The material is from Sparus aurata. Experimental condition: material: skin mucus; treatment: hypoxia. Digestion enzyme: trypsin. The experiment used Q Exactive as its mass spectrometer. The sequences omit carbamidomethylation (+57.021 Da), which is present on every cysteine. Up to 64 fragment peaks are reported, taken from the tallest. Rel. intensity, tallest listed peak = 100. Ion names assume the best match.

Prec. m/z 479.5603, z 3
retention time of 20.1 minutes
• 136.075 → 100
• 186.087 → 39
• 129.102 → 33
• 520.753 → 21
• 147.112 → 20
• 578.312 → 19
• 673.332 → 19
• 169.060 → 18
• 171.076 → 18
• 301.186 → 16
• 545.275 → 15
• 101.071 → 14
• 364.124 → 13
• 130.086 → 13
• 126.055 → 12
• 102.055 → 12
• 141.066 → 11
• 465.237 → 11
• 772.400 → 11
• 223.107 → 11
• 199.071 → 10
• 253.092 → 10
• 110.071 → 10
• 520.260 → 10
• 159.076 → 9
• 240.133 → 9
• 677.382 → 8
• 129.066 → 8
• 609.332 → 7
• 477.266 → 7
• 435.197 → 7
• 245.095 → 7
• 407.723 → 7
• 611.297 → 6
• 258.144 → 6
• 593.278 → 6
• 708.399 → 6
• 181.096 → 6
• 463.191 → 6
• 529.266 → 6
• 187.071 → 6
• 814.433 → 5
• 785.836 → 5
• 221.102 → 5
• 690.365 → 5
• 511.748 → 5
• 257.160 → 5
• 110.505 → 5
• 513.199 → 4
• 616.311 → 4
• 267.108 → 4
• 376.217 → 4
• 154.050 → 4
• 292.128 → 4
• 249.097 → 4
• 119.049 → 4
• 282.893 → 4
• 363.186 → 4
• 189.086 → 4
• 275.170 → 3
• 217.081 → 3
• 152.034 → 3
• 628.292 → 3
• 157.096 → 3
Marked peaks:
101.071,imm. Q
102.055,a1
110.071,imm. H
129.102,y1-18
130.086,y1-17
136.075,imm. Y
147.112,y1
189.086,a2
199.071,b2-18
217.081,b2
253.092,int DH
257.160,y2-18
258.144,y2-17
275.170,y2
292.128,int YQ
376.217,y3
407.723,y7^2+
465.237,y8^2+
477.266,y4
520.260,y9-18^2+
520.753,y9-17^2+
529.266,y9^2+
578.312,y5
677.382,y6
814.433,y7
Best match: ESYQDHVTTTQK
Chance of being right: 0.99
Close rivals: none
Theoretical neutral mass: 1435.6579 Da
Mass error: +0.8 ppm
Explained intensity: 51%
Bond coverage: 10 of 11
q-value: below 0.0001
From protein: Ribosome binding protein 1a (RRBP1, A0A671YV38)
Stretches of unproven order: E1-S2
Likely also present: GQVGAPM[Oxidation]PGK, charge 2, m/z 479.24; its peaks: b2 186.087, y3 301.186, y5 545.275, y6 616.311, y7 673.332, y8 772.400